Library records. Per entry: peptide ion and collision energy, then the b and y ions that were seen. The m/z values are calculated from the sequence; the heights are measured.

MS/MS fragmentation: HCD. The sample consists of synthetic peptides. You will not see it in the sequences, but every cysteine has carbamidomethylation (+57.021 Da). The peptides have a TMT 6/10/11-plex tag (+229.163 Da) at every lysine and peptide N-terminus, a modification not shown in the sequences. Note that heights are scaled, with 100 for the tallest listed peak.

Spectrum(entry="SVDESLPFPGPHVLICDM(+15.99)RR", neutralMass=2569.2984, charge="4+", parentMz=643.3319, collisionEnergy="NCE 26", mz_array=[855.932, 733.871, 747.372, 860.456, 489.583, 570.957, 490.244, 807.406, 660.340, 531.298, 685.345, 608.652, 656.834, 175.119, 239.631, 416.271, 538.606, 1104.578, 478.255, 637.662, 912.474], intensity_array=[100, 99, 52, 48, 29, 29, 12, 11, 10, 5, 4, 3, 3, 2, 2, 2, 2, 2, 1, 1, 1], assignment=["y14²⁺", "y12²⁺", "b5", "b6", "y12³⁺", "y14³⁺", "y7²⁺", "y13²⁺", "b4", "b3", "y11²⁺", "y15³⁺", "y10²⁺", "y1", "y3²⁺", "b2", "y13³⁺", "b8", "y3", "y16³⁺", "y15²⁺"])

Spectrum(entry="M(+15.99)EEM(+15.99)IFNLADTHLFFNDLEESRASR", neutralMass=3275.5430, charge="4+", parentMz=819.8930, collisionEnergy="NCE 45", mz_array=[635.291, 782.326, 474.249, 735.852, 792.394, 175.119, 895.410, 506.248, 288.664, 333.188, 947.490, 662.318, 911.448, 377.206, 576.321, 705.364, 832.415, 1004.480, 262.151, 353.186, 860.924, 588.784, 834.406, 1470.697, 531.762, 968.961, 1042.479, 1156.522, 1323.629, 1176.560, 489.289, 574.285, 1062.517, 1118.043, 1455.670, 417.707], intensity_array=[100, 95, 72, 63, 63, 55, 44, 36, 32, 31, 28, 27, 27, 25, 20, 17, 17, 13, 12, 12, 12, 8, 8, 8, 7, 7, 7, 7, 7, 5, 4, 4, 4, 4, 4, 3], assignment=["b3", "b4", "y8²⁺", "y12²⁺", "y13²⁺", "y1", "b5", "b2", "y5²⁺", "y3", "y8", "y11²⁺", "y15²⁺", "b1", "y5", "y6", "y21³⁺", "y17²⁺", "y2", "y6²⁺", "y14²⁺", "y10²⁺", "y7", "y12", "y9²⁺", "y16²⁺", "b6", "b7", "y11", "y10", "y4", "y14³⁺", "y9", "y19²⁺", "b10", "y7²⁺"])

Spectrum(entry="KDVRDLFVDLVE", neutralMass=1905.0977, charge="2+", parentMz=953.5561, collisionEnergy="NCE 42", mz_array=[702.455, 773.953, 1204.657, 587.428, 666.906, 716.440, 148.060, 247.129, 830.495, 593.371, 801.523, 1072.651], intensity_array=[100, 82, 19, 17, 15, 14, 11, 8, 7, 6, 4, 4], assignment=["b2", "b9²⁺", "y10", "b1", "b7²⁺", "b8²⁺", "y1", "y2", "b10²⁺", "b6²⁺", "b3", "b5"])

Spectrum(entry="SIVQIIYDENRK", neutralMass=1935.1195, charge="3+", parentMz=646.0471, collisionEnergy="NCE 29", mz_array=[388.235, 890.489, 640.364, 323.714, 770.497, 1161.672, 657.413, 376.276, 753.927, 810.470, 883.581, 430.286, 780.933, 317.202, 704.393, 529.355, 445.748, 1290.714, 527.280, 1053.553, 266.692, 583.822], intensity_array=[100, 78, 48, 45, 27, 27, 24, 18, 18, 16, 13, 12, 11, 10, 10, 9, 7, 7, 4, 4, 3, 3], assignment=["y4²⁺", "y5", "y8²⁺", "y3²⁺", "b5", "b8", "b4", "y1", "y10²⁺", "y11²⁺", "b6", "b2", "b11²⁺", "b1", "y9²⁺", "b3", "y5²⁺", "b9", "y6²⁺", "y6", "y2²⁺", "y7²⁺"])

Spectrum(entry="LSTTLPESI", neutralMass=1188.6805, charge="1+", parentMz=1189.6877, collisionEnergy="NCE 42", mz_array=[343.254, 531.334, 430.286, 632.382, 219.134, 745.466, 445.229, 132.102], intensity_array=[100, 100, 82, 61, 5, 5, 4, 3], assignment=["b1", "b3", "b2", "b4", "y2", "b5", "y4", "y1"])

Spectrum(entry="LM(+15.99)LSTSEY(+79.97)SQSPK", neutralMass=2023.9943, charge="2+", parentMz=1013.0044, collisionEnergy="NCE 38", mz_array=[473.328, 343.254, 560.361, 376.276, 490.290, 775.451, 1234.555, 688.419, 1018.481, 603.374, 690.406, 1422.635, 791.453, 1335.603, 1007.528, 1147.523, 1535.719, 878.485], intensity_array=[100, 36, 27, 24, 14, 12, 7, 6, 6, 5, 5, 5, 4, 4, 3, 3, 3, 2], assignment=["y2", "b1", "y3", "y1", "b2", "y5", "y8", "y4", "y6", "b3", "b4", "y10", "b5", "y9", "b7", "y7", "y11", "b6"])

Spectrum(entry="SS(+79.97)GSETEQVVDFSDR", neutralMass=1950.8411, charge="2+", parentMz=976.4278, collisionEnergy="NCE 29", mz_array=[524.246, 175.119, 1468.655, 317.202, 639.273, 965.469, 738.342, 1428.609, 484.201, 1313.582, 1214.514, 1195.559, 757.297, 837.410, 1411.634, 1115.446, 377.178], intensity_array=[100, 71, 30, 18, 16, 16, 15, 14, 11, 10, 9, 8, 7, 7, 7, 6, 5], assignment=["y4", "y1", "y13", "b1", "y5", "y8", "y6", "b11", "b2", "b10", "b9", "y10", "b5", "y7", "y12", "b8", "y3"])

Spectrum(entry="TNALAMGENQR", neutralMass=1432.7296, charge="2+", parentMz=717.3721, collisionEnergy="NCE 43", mz_array=[516.298, 175.119, 700.419, 629.382, 445.261, 417.220, 331.218, 805.362, 303.178, 603.284, 734.325, 989.483, 831.460, 888.481, 918.446, 1103.526, 1017.524, 546.263], intensity_array=[100, 89, 84, 82, 69, 41, 39, 25, 19, 19, 19, 17, 15, 14, 14, 10, 7, 3], assignment=["b3", "y1", "b5", "b4", "b2", "y3", "b1", "y7", "y2", "y5", "y6", "y9", "b6", "b7", "y8", "y10", "b8", "y4"])

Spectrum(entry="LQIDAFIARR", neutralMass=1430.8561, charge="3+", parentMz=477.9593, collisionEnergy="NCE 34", mz_array=[367.227, 699.424, 471.313, 175.119, 770.461, 402.257, 629.379, 331.708, 343.254, 515.341, 258.174, 545.312, 584.397, 917.529, 424.741, 662.410, 733.447, 201.632, 331.220, 481.283], intensity_array=[100, 32, 22, 18, 9, 8, 8, 6, 6, 6, 5, 4, 4, 4, 2, 2, 2, 1, 1, 1], assignment=["y6²⁺", "b4", "b2", "y1", "b5", "y3", "b9²⁺", "y5²⁺", "b1", "y4", "y4²⁺", "y9²⁺", "b3", "b6", "y7²⁺", "y5", "y6", "y3²⁺", "y2", "y8²⁺"])

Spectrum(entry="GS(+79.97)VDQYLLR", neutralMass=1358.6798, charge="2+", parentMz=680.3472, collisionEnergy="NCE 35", mz_array=[175.119, 692.409, 668.285, 287.192, 796.344, 906.504, 288.203, 454.190, 564.350, 959.407, 807.436, 401.287, 1073.503, 1072.491], intensity_array=[100, 97, 30, 25, 20, 17, 14, 14, 13, 11, 10, 9, 7, 6], assignment=["y1", "y5", "b4", "b1", "b5", "y7", "y2", "b2", "y4", "b6", "y6", "y3", "y8", "b7"])

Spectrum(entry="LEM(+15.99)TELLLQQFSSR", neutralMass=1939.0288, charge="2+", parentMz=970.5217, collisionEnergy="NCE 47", mz_array=[343.254, 175.119, 472.297, 262.151, 1220.663, 349.183, 496.251, 624.310, 849.423, 752.369, 1091.621, 865.453, 962.507, 619.332, 978.537, 720.380, 1321.711, 1075.591], intensity_array=[100, 69, 62, 20, 18, 17, 14, 11, 10, 8, 7, 6, 6, 4, 4, 3, 3, 2], assignment=["b1", "y1", "b2", "y2", "y10", "y3", "y4", "y5", "b5", "y6", "y9", "y7", "b6", "b3", "y8", "b4", "y11", "b7"])

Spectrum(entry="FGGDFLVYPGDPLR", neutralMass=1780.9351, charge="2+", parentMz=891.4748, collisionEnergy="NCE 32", mz_array=[385.256, 1397.694, 965.529, 606.308, 1128.593, 866.461, 175.119, 1176.641, 654.357, 377.239, 753.377, 817.420, 1405.711, 916.489, 434.260, 1029.573, 491.282], intensity_array=[100, 22, 20, 19, 14, 13, 11, 8, 7, 6, 6, 5, 4, 3, 2, 2, 1], assignment=["y3", "b11", "b7", "b4", "b8", "b6", "y1", "y10", "y6", "b1", "b5", "y7", "y13", "y8", "b2", "y9", "b3"])

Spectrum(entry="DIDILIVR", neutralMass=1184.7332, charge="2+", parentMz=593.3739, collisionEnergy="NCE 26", mz_array=[573.308, 613.440, 175.119, 799.476, 1011.629, 912.560, 345.197, 841.551, 686.392, 728.466, 274.187, 458.281, 500.355], intensity_array=[100, 93, 39, 28, 26, 24, 14, 11, 9, 4, 2, 2, 2], assignment=["b3", "y5", "y1", "b5", "b7", "b6", "b1", "y7", "b4", "y6", "y2", "b2", "y4"])